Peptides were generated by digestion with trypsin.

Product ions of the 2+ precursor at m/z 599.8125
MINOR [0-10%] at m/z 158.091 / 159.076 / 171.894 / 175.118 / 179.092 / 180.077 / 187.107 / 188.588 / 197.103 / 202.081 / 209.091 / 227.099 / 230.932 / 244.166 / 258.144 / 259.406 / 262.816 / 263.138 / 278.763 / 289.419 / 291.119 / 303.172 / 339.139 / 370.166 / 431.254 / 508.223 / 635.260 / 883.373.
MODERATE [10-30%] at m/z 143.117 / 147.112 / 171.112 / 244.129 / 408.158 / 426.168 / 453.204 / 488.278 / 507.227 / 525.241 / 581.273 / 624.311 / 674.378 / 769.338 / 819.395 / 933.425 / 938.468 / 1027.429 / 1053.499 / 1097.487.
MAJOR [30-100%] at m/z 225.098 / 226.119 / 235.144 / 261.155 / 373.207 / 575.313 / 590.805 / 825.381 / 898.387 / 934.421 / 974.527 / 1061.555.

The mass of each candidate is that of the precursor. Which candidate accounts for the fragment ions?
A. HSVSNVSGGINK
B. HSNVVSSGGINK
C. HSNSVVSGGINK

Candidate C. Ion types: b and y; matched: 13 for A, 12 for B and 15 for C.

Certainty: high, 99%
Labelled peaks:
mz,ion
143.117,int. GI-CO
147.112,y1
171.112,int. GI
187.107,int. SV
197.103,a2
202.081,int. SN
225.098,b2
244.129,y2-NH3
261.155,y2
339.139,b3
373.207,int. SVVS
408.158,b4-H2O
426.168,b4
431.254,y4
488.278,y5
507.227,b5-H2O
508.223,b5-NH3
525.241,b5
575.313,y6
590.805,precursor-H2O^2
624.311,b6
674.378,y7
825.381,b9
938.468,b10
974.527,y10
1061.555,y11